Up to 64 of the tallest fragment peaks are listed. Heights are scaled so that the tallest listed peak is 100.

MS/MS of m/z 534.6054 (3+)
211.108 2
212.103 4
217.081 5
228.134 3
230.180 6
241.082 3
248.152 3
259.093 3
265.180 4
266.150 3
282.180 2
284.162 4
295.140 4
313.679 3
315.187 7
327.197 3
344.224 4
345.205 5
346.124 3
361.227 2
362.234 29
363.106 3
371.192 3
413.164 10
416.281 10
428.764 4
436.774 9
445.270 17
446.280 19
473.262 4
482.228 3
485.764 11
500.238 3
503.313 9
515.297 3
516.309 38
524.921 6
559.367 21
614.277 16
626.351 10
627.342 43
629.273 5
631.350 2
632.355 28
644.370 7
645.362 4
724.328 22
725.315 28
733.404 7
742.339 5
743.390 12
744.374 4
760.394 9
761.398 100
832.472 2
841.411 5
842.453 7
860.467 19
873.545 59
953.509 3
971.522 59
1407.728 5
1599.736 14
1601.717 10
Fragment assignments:
761.398 b7
516.309 y5-98
362.234 y3
725.315 y6-17
632.355 b6
724.328 y6-18
860.467 b8
445.270 y4-98
743.390 b7-18
485.764 b9-18^2+
416.281 b4
503.313 b5
733.404 a7
644.370 y6-98
842.453 b8-18
230.180 b2
841.411 y7
742.339 y6
345.205 y3-17
217.081 internal SE
212.103 internal PN
744.374 b7-17
284.162 internal PSV
265.180 y2
344.224 y3-18
241.082 internal EE-18
346.124 internal SEE
500.238 internal PSVSE
259.093 internal EE
266.150 internal PSV-18
228.134 internal VQ
248.152 y2-17
371.192 internal PSVS
832.472 a8
Ranked matches:
1. K[Label:2H(4)]PSVSEEVQAT[Phospho]PNK[Label:2H(4)] - secure
Share of listed intensity explained: 55%; Bond coverage: 8 of 13; Protein: G patch domain-containing protein 8 (GPATCH8, Q9UKJ3); Location: 1105-1118; Protein's organism: Homo sapiens; Order not fixed by the main ion series: K1-P2, S3-V4, Q9-T11, N13-K14

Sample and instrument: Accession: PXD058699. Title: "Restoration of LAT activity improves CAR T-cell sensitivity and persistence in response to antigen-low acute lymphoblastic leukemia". This sample is of Homo sapiens origin. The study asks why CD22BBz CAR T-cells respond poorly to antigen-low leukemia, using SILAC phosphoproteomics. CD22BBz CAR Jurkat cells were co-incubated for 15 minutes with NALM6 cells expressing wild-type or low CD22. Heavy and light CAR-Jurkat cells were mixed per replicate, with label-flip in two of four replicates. Proteins were cut into peptides with trypsin. MS used: Q Exactive HF-X. Processing: isotope clusters collapsed and converted to charge 1; other peaks left as measured.